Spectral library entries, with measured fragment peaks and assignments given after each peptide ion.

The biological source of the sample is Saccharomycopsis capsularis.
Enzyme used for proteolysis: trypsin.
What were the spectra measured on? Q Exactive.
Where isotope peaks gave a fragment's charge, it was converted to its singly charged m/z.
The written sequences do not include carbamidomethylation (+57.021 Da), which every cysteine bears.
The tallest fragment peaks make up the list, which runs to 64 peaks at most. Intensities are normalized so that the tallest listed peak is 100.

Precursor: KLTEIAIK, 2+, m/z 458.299
110.071=6.38, 120.080=5.89, 129.102=100.00 "y1-H2O", 129.896=3.12, 130.086=29.83 "y1-NH3",
136.076=7.42, 143.117=2.91, 144.105=2.85, 147.112=40.92 "y1", 149.070=17.61,
151.730=2.96, 158.091=5.79, 159.091=5.86, 169.097=12.99, 173.128=11.08,
175.118=19.89, 185.130=3.59, 185.165=3.77, 186.123=6.85, 197.092=11.79,
197.164=8.72, 199.180=7.51, 201.123=5.99, 214.118=9.17, 215.139=8.73,
216.096=3.47, 225.160=3.56 "b2-NH3", 226.083=3.63, 231.098=9.46, 244.092=6.20,
260.196=11.81 "y2", 314.171=3.76 "internal EIA", 326.169=6.76 "internal LTE-H2O", 331.234=10.31 "y3", 344.177=19.96 "internal LTE",
361.196=14.01, 372.107=5.26, 389.879=4.17, 397.207=5.16, 415.217=18.47 "internal TEIA",
444.316=4.55 "y4", 449.782=9.56 "precursor-NH3²⁺", 460.265=8.76, 475.717=3.86, 477.721=4.51,
500.302=3.96, 510.286=8.56, 528.297=5.47, 574.304=17.40, 656.389=7.35 "b6",
674.403=26.54 "y6", 685.340=6.09, 690.345=3.99, 703.350=22.35, 787.482=20.50 "y7",
803.421=3.74, 817.396=26.29, 828.358=8.15
Chance of being right: 99%

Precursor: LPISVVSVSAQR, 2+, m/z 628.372
100.075=4.00, 110.071=3.89, 120.081=8.03, 129.102=9.55, 136.075=6.92,
145.097=9.11, 147.113=4.65, 155.081=12.68, 171.112=6.57, 171.149=3.67,
173.092=5.35, 175.118=12.22 "y1", 183.148=80.42 "a2", 187.107=17.75 "internal SV", 187.143=6.17,
201.122=5.20 "internal IS", 211.143=68.90 "b2", 215.102=10.12, 215.139=3.89, 217.082=5.37,
260.197=7.76, 270.108=28.56, 280.164=25.44 "internal PIS-H2O", 282.180=3.03, 288.118=30.32,
298.175=30.59 "internal PIS", 314.171=6.71, 316.150=4.71, 324.227=7.71 "b3", 352.160=8.48,
359.192=11.61, 369.175=3.90, 369.248=3.83, 379.234=17.19, 380.154=4.66,
387.186=22.05, 393.249=12.34 "b4-H2O", 397.242=10.03 "internal PISV", 398.165=19.43, 411.258=8.46 "b4",
432.245=5.55, 458.260=6.32, 461.244=19.14 "y4", 468.247=6.01, 468.321=3.41,
482.334=4.30 "a5", 486.254=9.38, 492.316=6.68 "b5-H2O", 510.329=4.16 "b5", 511.247=6.52,
529.257=5.08, 560.307=24.62 "y5", 562.819=5.10 "y11-H2O²⁺", 571.827=7.86 "y11²⁺", 639.341=7.73,
647.345=64.60 "y6", 657.355=88.87, 746.411=94.43 "y7", 770.434=20.03, 845.485=22.33 "y8",
846.476=8.32, 869.492=11.33, 932.511=100.00 "y9", 1045.594=45.63 "y10"
Chance of being right: 99%

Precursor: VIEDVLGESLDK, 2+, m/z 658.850
101.071=4.98, 102.055=4.14 "immonium E", 110.071=31.74, 120.081=19.32, 129.102=43.82 "y1-H2O",
130.086=7.84 "y1-NH3", 136.076=28.54, 143.118=10.55, 147.112=18.59 "y1", 157.133=8.34,
158.092=6.08, 169.097=5.00, 171.112=7.80, 173.128=6.81, 175.119=12.27,
181.097=4.86, 183.113=4.34, 185.092=5.04, 185.129=9.99, 185.164=100.00 "a2",
186.088=4.69, 187.108=5.74, 199.071=4.14, 199.108=4.99, 199.180=42.72,
201.087=7.64, 201.123=7.72, 213.160=32.13 "b2", 215.139=5.89, 217.082=3.93,
227.175=13.06, 229.118=5.04, 243.133=4.78, 245.077=6.11, 254.150=6.48,
258.144=4.29, 262.140=12.17 "y2", 298.140=4.83, 314.135=4.58, 314.170=3.62,
326.132=5.11 "internal EDV-H2O", 344.143=14.43 "internal EDV", 358.161=6.03 "internal IED", 375.223=5.07 "y3", 405.678=8.76,
444.255=4.76, 457.229=14.22 "b4", 462.256=11.02 "y4", 526.258=4.81, 538.294=4.20 "b5-H2O",
575.289=7.50, 591.294=5.03 "y5", 648.318=28.86 "y6", 673.288=16.08, 675.362=9.34,
761.400=28.54 "y7", 782.352=10.82, 787.448=10.29, 860.466=4.35 "y8", 964.506=36.08,
975.486=11.07 "y9", 1086.525=6.73 "y10-H2O", 1104.536=29.37 "y10", 1549.815=21.50
Chance of being right: 99%

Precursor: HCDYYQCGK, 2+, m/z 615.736
101.071=4.55 "immonium Q", 110.071=100.00 "immonium H", 123.718=1.83, 127.086=2.00, 129.102=24.46 "y1-H2O",
130.086=11.44 "y1-NH3", 133.042=3.59 "immonium C(cam)", 136.075=23.18 "immonium Y", 137.985=1.90, 138.066=3.00,
141.101=2.06, 144.463=1.97, 147.112=11.21 "y1", 155.081=2.53, 155.092=18.36,
157.291=1.89, 158.093=2.38, 171.076=4.66, 175.118=15.34, 186.123=4.04 "y2-H2O",
187.107=3.95 "y2-NH3", 187.800=3.13, 200.710=1.97, 204.134=13.93 "y2", 212.103=2.01,
243.094=6.08, 246.180=3.37, 251.102=7.37, 276.064=6.26 "internal CD", 292.128=5.32 "internal YQ",
298.097=16.54 "b2", 304.106=3.63, 318.130=4.80, 321.155=6.09, 364.163=18.75 "y3",
413.122=6.28 "b3", 439.126=7.99 "internal CDY", 446.186=2.12, 474.205=2.51, 475.195=5.30 "y4-NH3",
492.223=4.15 "y4", 501.244=24.33, 576.186=5.94 "b4", 599.240=2.77, 655.281=3.02 "y5",
739.242=8.34 "b5", 818.350=2.63 "y6", 933.374=4.28 "y7", 1093.393=10.41 "y8", 1170.003=2.87
Chance of being right: 99%

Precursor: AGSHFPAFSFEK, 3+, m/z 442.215
102.055=1.66 "immonium E", 103.054=2.21, 110.071=16.26 "immonium H", 115.039=2.01, 115.086=5.33,
120.081=64.26 "immonium F", 123.117=14.87, 129.102=11.07 "y1-H2O", 130.086=8.61 "y1-NH3", 133.049=1.40,
136.075=6.76, 141.102=1.99 "internal PA-CO", 147.112=11.83 "y1", 169.097=2.32 "internal PA", 171.064=6.61,
175.118=1.88, 177.102=4.21, 185.164=1.39, 188.091=3.69, 193.097=1.40,
197.103=1.61 "internal SH-CO", 207.112=8.63 "internal FS-CO", 216.122=1.81, 223.106=3.54, 225.097=4.11 "internal SH",
228.122=100.00, 234.098=1.47, 235.107=4.90 "internal FS", 236.618=1.51, 240.134=3.27,
246.098=2.87, 249.122=1.71, 254.138=3.10, 257.139=1.81, 258.144=10.74 "y2-H2O",
264.106=2.32 "internal GSH-H2O", 276.155=6.83 "y2", 282.118=7.22 "internal GSH", 316.165=1.47 "internal FPA", 325.161=2.20 "a4",
335.144=1.76 "b4-H2O", 351.177=2.01, 353.155=4.12 "b4", 364.159=1.82, 372.164=1.80 "internal SHF",
379.170=4.30, 385.186=1.40, 401.190=2.71, 423.222=5.41 "y3", 429.187=3.12 "internal GSHF",
455.204=3.15, 472.228=5.20 "a5", 482.214=2.01 "b5-H2O", 499.303=1.40, 500.223=11.31 "b5",
510.255=12.54 "y4", 526.240=1.62, 569.272=5.69, 597.271=2.60 "b6", 640.316=5.10 "a7",
657.321=7.84 "y5", 668.312=4.32 "b7", 728.352=2.03 "y6", 825.407=5.09 "y7"
Chance of being right: 99%